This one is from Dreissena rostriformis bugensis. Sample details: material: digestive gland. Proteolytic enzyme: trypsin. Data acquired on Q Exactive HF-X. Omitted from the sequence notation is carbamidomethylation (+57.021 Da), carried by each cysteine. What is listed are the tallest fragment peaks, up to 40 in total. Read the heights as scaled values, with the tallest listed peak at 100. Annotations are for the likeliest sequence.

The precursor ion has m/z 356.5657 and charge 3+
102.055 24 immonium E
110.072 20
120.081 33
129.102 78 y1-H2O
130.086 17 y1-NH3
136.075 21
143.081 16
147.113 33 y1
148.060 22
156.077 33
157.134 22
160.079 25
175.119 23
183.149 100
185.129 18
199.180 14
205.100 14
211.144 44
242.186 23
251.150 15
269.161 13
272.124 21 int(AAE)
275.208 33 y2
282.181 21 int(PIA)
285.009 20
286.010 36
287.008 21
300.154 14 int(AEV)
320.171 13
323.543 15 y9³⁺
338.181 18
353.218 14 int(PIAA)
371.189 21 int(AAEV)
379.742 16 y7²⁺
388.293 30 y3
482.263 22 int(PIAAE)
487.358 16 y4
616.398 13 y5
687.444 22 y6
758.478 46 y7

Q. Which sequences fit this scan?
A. VPIAAEVLKK - 99%